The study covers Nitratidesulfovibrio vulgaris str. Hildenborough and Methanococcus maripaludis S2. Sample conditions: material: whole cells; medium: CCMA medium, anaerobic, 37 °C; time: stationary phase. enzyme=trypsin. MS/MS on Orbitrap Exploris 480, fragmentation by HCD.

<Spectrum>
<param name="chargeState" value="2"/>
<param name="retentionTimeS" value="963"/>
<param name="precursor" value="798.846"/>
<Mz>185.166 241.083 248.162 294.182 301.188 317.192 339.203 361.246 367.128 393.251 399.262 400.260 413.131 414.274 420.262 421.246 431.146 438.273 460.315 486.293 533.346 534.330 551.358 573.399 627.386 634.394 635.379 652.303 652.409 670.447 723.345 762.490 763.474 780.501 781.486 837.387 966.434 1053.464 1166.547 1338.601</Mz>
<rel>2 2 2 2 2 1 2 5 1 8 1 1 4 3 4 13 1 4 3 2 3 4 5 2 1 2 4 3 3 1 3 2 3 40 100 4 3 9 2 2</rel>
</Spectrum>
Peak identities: y3 +AAR (317.192); y6 +GYD (652.303); y7 +A (723.345); y8 +N (837.387); y9 +E (966.434); y10 +S (1053.464); y11 +L (1166.547); y13 +GD (1338.601); b4 (431.146); b2-H2O (241.083); b4-H2O (413.131)
Proposed peptide: EEGDLSENAGYDAAR [probable]
Modified residues: none
Monoisotopic mass: 1595.6700 Da
Backbone bonds with an ion: 8 of 14
Source protein: Transcription elongation factor GreA (greA, Q725M4)
Taxon: Nitratidesulfovibrio vulgaris
Stretches of unproven order: G3-D4, G10-D12, A13-R15